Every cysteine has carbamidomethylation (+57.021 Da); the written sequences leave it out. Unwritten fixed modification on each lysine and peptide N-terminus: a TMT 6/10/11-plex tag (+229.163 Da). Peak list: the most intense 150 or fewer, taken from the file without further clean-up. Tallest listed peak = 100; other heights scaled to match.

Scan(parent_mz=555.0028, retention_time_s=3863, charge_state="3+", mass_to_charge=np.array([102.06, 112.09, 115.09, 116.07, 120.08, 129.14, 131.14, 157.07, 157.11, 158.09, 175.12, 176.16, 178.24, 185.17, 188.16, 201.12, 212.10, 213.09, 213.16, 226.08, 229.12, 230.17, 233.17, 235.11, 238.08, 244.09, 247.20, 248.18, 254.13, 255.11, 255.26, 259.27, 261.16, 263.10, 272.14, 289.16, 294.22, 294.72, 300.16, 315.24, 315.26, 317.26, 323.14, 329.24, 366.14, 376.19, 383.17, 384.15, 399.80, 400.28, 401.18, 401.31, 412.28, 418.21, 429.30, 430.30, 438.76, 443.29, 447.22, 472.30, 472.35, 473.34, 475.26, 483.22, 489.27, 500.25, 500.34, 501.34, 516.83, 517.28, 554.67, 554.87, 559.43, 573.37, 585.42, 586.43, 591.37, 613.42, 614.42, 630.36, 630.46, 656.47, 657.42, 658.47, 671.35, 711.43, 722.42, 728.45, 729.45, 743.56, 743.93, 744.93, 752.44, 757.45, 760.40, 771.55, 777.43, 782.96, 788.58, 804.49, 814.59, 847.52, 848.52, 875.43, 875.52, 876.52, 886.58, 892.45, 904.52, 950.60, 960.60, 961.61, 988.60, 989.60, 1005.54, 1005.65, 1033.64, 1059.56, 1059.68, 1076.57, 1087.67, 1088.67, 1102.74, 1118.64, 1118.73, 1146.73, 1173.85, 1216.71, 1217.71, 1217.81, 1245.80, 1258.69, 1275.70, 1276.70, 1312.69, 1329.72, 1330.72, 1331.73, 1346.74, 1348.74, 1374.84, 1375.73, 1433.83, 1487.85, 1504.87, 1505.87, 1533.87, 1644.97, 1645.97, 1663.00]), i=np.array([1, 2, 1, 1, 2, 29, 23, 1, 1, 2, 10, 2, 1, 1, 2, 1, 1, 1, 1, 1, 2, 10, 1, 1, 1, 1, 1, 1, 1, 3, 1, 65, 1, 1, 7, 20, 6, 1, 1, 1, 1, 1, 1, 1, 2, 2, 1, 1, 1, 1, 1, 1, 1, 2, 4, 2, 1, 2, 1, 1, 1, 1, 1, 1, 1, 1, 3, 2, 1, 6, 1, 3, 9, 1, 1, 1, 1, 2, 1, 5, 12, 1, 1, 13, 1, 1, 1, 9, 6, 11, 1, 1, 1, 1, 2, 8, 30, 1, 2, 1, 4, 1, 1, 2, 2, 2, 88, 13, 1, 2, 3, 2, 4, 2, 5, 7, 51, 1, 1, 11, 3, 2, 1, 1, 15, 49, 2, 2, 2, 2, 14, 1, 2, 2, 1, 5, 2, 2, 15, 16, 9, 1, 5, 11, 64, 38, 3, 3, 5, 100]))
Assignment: KAIDFLVENR
Conf.: almost certain, 99%
Alternatives: none close
Modifications: only the fixed ones; Theoretical neutral mass: 1661.9870 Da; Share of listed intensity explained: 61%; Protein: Trigger factor (tig, P80698); Residues: 415-424; Residues whose order the peaks leave open: none
Peak labels: 175.12 [y1] | 289.16 [y2] | 418.21 [y3] | 517.28 [y4] | 630.36 [y5] | 777.43 [y6] | 892.45 [y7] | 1005.54 [y8] | 1076.57 [y9] | 294.22 [b1(2+)] | 658.47 [b2] | 771.55 [b3] | 886.58 [b4] | 1033.64 [b5] | 1146.73 [b6] | 1245.80 [b7] | 1374.84 [b8] | 157.11 [y1-H2O] | 158.09 [y1-NH3] | 272.14 [y2-NH3] | 401.18 [y3-NH3] | 500.25 [y4-NH3] | 760.40 [y6-NH3] | 875.43 [y7-NH3] | 559.43 [a1] | 743.56 [a3] | 1005.65 [a5] | 1118.73 [a6] | 1217.81 [a7] | 1663.00 [precursor] | 185.17 [LV-CO internal] | 201.12 [ID-CO internal] | 213.16 [LV internal] | 226.08 [EN-H2O internal] | 229.12 [ID internal] | 233.17 [FL-CO internal] | 235.11 [DF-CO internal] | 244.09 [EN internal] | 261.16 [FL internal] | 263.10 [DF internal] | 300.16 [AID internal] | 376.19 [IDF internal] | 447.22 [AIDF internal] | 475.26 [DFLV internal] | 489.27 [IDFL internal] | 102.06 [imm(E)] | 112.09 [imm(R-NH3)] | 120.08 [imm(F)] | 230.17 [whole tag] | 129.14 [tag reporter] | 131.14 [tag reporter] | 294.72 [b1(2+) iso1]

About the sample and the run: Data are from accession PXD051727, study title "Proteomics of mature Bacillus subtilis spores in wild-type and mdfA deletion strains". The material is from Bacillus subtilis PY79. Sample conditions: strain: PY79; material: mature spores; extract: high pH reversed-phase peptide fraction; fraction: 6. Proteolysis was carried out with trypsin. The mass spectrometer was Orbitrap Fusion.